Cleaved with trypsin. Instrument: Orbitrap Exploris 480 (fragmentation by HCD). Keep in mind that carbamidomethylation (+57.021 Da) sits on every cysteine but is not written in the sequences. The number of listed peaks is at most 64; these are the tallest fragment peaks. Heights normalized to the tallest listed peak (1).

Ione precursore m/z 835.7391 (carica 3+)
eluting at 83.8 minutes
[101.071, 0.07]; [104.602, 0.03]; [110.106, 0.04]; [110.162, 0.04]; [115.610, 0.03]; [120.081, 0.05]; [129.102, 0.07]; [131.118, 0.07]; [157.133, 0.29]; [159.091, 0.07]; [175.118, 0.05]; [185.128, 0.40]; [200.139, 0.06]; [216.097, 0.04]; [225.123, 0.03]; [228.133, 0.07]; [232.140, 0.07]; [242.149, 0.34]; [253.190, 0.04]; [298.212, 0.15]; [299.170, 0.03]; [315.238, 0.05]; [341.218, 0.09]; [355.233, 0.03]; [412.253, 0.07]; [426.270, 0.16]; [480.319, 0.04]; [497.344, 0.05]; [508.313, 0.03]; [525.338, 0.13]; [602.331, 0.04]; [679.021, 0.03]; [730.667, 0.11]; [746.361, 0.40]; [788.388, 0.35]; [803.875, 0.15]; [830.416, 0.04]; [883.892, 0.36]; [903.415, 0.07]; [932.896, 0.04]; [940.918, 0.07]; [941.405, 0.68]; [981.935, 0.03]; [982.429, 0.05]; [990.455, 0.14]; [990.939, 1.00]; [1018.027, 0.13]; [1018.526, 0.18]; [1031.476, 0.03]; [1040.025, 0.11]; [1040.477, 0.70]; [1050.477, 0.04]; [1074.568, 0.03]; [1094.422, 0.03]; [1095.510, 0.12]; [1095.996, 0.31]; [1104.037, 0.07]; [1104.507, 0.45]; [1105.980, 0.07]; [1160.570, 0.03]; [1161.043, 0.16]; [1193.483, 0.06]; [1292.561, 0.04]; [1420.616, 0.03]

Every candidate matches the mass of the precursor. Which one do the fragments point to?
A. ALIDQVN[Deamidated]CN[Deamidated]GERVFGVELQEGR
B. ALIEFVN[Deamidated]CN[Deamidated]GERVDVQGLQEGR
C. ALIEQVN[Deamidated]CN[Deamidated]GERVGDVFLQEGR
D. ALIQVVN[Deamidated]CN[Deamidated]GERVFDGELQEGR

D, peptide ALIQVVN[Deamidated]CN[Deamidated]GERVFDGELQEGR. Matched b and y ions: 7 for A, 7 for B, 7 for C and 18 for D.

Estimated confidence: 0.99
Peaks accounted for: 175.12 y1 | 232.14 y2 | 602.33 y5 | 788.39 y7 | 903.42 y8 | 1050.48 y9 | 746.36 y13 2+ | 803.88 y14 2+ | 883.89 y15 2+ | 941.41 y16 2+ | 990.94 y17 2+ | 1040.48 y18 2+ | 1104.51 y19 2+ | 1161.04 y20 2+ | 185.13 b2 | 298.21 b3 | 426.27 b4 | 525.34 b5 | 932.90 y16-NH3 2+ | 981.94 y17-H2O 2+ | 982.43 y17-NH3 2+ | 1031.48 y18-H2O 2+ | 1096.00 y19-NH3 2+ | 508.31 b5-NH3 | 157.13 a2 | 497.34 a5 | 200.14 int(QV-CO) | 228.13 int(QV) | 242.15 int(IQ) | 341.22 int(IQV) | 355.23 int(LIQ) | 101.07 immonium Q | 120.08 immonium F